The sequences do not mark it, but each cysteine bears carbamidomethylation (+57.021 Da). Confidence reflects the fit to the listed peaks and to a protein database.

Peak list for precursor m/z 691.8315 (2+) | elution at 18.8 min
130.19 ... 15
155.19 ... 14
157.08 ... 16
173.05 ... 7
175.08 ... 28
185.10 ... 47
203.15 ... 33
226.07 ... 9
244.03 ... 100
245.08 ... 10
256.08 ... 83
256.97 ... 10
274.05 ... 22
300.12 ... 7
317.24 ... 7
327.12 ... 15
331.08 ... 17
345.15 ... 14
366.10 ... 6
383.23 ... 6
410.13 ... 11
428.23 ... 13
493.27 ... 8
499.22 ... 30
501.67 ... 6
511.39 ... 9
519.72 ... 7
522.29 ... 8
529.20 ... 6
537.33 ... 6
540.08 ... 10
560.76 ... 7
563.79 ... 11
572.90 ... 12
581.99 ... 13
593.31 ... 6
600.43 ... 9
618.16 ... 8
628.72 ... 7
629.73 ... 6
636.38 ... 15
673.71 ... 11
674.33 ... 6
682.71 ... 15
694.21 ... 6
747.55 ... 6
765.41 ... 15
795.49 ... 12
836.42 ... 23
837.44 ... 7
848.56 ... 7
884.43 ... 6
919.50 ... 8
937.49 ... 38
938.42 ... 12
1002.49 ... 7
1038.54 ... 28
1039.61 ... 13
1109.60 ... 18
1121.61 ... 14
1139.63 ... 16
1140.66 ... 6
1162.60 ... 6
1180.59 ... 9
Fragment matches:
244.03 y3 +PGA
331.08 y4 +S
499.22 y6 +PA
636.38 y7 +H
765.41 y8 +E
383.23 y8^2
836.42 y9 +A
937.49 y10 +T
1038.54 y11 +T
519.72 y11^2
1109.60 y12 +A
1180.59 y13 +A
203.15 b2 +TT
274.05 b3 +A
345.15 b4 +A
884.43 b9
1139.63 b12 +PAS
226.07 y3-H2O
919.50 y10-H2O
1162.60 y13-H2O
581.99 y13-H2O^2
185.10 b2-H2O
256.08 b3-H2O
327.12 b4-H2O
428.23 b5-H2O
529.20 b6-H2O
600.43 b7-H2O
1121.61 b12-H2O
175.08 a2
317.24 a4
682.71 precursor-H2O^2
837.44 y9 M+1
938.42 y10 M+1
1039.61 y11 M+1
1140.66 b12 M+1
Top candidate: TTAATTAEHPASPGA
Posterior probability: 0.99
Modifications: none; Precursor mass error: +0.8 ppm; Bonds covered: 10 of 14; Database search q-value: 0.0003; Species: Methylorubrum extorquens; Order taken from the database: P10-A11, P13-A15

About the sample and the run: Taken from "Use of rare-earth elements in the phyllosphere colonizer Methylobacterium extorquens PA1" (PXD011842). Source organism: Methylorubrum extorquens PA1. Recorded for this sample: strain: PA1; material: bacterial cells. enzyme=trypsin. Acquisition details: instrument Orbitrap Fusion, fragmentation HCD. Fragment masses are of low resolution, good to about 0.5 m/z.